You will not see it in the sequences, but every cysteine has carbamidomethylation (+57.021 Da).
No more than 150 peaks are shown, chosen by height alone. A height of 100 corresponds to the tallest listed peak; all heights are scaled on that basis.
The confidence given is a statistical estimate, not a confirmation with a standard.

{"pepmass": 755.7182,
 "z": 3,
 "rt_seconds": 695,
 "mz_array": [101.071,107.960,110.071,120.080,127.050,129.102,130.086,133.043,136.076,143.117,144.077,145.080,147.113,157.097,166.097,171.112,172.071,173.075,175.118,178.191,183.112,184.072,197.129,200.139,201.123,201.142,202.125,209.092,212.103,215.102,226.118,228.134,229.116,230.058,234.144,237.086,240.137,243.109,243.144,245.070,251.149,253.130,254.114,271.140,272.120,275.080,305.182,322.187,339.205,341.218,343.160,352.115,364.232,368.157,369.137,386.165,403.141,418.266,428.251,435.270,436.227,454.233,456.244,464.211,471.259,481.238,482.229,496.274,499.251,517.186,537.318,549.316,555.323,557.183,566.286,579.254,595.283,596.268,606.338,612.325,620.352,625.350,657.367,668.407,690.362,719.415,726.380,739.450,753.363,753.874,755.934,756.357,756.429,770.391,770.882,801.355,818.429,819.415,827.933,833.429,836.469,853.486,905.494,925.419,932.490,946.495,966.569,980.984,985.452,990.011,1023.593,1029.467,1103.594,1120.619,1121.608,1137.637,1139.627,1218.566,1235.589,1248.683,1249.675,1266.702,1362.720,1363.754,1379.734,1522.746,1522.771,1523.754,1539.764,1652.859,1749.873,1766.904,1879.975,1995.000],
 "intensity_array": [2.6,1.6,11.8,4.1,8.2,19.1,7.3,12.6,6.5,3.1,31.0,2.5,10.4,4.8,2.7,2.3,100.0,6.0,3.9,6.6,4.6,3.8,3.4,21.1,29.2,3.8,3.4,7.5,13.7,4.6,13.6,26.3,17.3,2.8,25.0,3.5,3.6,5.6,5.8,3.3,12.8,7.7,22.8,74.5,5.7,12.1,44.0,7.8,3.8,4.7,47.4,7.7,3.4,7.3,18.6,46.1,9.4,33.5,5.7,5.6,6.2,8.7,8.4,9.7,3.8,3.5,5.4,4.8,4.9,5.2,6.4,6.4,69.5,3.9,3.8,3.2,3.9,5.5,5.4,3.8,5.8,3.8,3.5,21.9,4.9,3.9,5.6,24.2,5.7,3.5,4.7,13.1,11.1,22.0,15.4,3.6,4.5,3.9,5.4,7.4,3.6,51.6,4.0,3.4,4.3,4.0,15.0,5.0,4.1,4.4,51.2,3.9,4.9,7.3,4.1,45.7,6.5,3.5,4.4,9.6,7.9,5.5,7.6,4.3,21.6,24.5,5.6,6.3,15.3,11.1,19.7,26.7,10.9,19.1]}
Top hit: NGVDINICNQNGLNALHLASK
Estimated probability: 0.99
Modified residues: only the fixed ones; Molecular formula: C94H157N31O32S; Theoretical neutral mass: 2264.1332 Da; Share of listed intensity explained: 77%; Backbone bonds with an ion: 18 of 20; Observed mass: 2264.133 Da; Order not shown by the fragments: N1-G2, N9-Q10
Explained peaks:
101.071  imm Q
110.071  imm H
129.102  y1-H2O
130.086  y1-NH3
133.043  imm C(cam)
143.117  internal-GL-CO
144.077  a2
145.080  a2 isotope
147.113  y1
157.097  internal-GV
171.112  internal-GL
172.071  b2
173.075  b2 isotope
200.139  internal-IN-CO
201.123  y4-NH3++
201.142  internal-IN-CO isotope
215.102  internal-VD
228.134  internal-IN
229.116  internal-DI
234.144  y2
243.109  internal-NQ
243.144  a3
251.149  internal-LH
253.130  b3-H2O
254.114  b3-NH3
271.140  b3
275.080  internal-CN
305.182  y3
322.187  internal-ALH
341.218  internal-INI
343.160  internal-DIN
364.232  internal-LHL
368.157  b4-H2O
369.137  b4-NH3
386.165  b4
403.141  internal-CNQ
418.266  y4
435.270  internal-ALHL
436.227  internal-NALH
456.244  internal-DINI
481.238  b5-H2O
482.229  b5-NH3
499.251  b5
537.318  y5-H2O
555.323  y5
595.283  b6-H2O
596.268  b6-NH3
668.407  y6
726.380  b7
739.450  y7
770.391  y14++
836.469  y8-NH3
853.486  y8
966.569  y9
980.984  b18++
1023.593  y10
1120.619  y11-NH3
1137.637  y11
1362.720  y13-NH3
1379.734  y13
1522.746  y14-NH3
1523.754  y14-NH3 isotope
1539.764  y14
1652.859  y15
1749.873  y16-NH3
1766.904  y16
1879.975  y17
1995.000  y18

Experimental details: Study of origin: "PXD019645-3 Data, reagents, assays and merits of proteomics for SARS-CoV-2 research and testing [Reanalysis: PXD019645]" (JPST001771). Recorded for this sample: material: cells. Protein cleavage by trypsin. The instrument was Orbitrap Fusion Lumos.